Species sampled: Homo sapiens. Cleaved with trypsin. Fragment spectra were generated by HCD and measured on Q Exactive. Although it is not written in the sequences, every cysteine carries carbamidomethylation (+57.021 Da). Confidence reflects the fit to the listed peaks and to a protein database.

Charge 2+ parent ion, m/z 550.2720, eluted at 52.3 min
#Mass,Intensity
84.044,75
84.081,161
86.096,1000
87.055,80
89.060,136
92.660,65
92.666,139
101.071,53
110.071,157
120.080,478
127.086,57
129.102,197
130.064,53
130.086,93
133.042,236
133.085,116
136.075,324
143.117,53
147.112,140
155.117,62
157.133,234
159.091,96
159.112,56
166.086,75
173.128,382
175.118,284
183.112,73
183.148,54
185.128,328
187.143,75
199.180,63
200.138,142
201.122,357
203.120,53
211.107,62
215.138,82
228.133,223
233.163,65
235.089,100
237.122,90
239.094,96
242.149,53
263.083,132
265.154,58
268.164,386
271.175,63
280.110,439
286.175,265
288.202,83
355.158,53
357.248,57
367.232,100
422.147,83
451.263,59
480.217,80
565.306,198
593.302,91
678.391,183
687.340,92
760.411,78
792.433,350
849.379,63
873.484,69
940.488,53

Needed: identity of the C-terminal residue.
Residue: arginine (R).

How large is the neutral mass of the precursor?
1098.529 Da, found by subtracting 1.00728 from the m/z and multiplying the difference by 2.

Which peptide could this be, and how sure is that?
CFNINYLR (confident)

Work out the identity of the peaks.
86.096 Imm-L/I | 87.055 Imm-N | 120.080 Imm-F | 133.042 a1 | 136.075 Imm-Y | 175.118 y1 | 271.175 y2-17 | 280.110 a2 | 288.202 y2 | 422.147 b3 | 451.263 y3 | 565.306 y4 | 678.391 y5 | 792.433 y6